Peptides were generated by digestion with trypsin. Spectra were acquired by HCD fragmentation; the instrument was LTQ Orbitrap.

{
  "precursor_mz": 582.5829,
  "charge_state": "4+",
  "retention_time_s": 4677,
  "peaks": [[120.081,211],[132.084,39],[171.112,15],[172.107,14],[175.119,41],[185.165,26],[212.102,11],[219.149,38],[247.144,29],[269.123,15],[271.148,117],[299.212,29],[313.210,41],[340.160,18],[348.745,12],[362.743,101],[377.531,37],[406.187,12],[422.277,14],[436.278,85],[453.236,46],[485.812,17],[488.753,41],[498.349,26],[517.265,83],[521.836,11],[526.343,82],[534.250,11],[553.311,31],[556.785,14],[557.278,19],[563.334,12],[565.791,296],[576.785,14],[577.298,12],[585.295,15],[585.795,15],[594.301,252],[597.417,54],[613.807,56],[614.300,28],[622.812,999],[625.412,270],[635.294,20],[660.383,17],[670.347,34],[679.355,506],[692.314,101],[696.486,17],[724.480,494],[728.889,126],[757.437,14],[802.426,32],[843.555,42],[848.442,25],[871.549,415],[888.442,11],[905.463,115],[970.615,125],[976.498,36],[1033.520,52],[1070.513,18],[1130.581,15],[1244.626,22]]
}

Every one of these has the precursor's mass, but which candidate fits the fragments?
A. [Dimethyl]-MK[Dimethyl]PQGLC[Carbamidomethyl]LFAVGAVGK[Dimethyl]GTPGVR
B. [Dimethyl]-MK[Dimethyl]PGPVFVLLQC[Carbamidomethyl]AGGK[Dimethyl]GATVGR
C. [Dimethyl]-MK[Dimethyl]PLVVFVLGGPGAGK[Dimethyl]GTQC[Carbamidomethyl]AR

C, [Dimethyl]-MK[Dimethyl]PLVVFVLGGPGAGK[Dimethyl]GTQC[Carbamidomethyl]AR. Matched b and y ions: 2 for A, 1 for B and 30 for C.

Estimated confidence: probable
Explained peaks: y13++ = 622.812, y14++ = 679.355, b6 = 724.480, b7 = 871.549, y11++ = 565.791, b5 = 625.412, y12++ = 594.301, Imm-F = 120.081, y15++ = 728.889, b8 = 970.615, y8 = 905.463, b6++ = 362.743, y6 = 692.314, b7++ = 436.278, y10++ = 517.265, b4 = 526.343, y13-H2O++ = 613.807, a5 = 597.417, y10 = 1033.520, y8++ = 453.236, a7 = 843.555, b5++ = 313.210, y1 = 175.119, y9++ = 488.753, a1 = 132.084, internal VF-CO = 219.149, y11+++ = 377.531, y9 = 976.498, y14-H2O++ = 670.347, y16++ = 802.426, internal VF = 247.144, y13-NH3++ = 614.300, a4 = 498.349, y7 = 848.442, y13 = 1244.626, y5 = 635.294, y11-NH3++ = 557.278, a6 = 696.486, b8++ = 485.812, internal GGPG = 269.123, y12-H2O++ iso1 = 585.795, y12-H2O++ = 585.295, y11 = 1130.581, internal LG = 171.112, y11-H2O++ = 556.785, y3 = 406.187, y8-NH3 = 888.442, internal GGP = 212.102, y4 = 534.250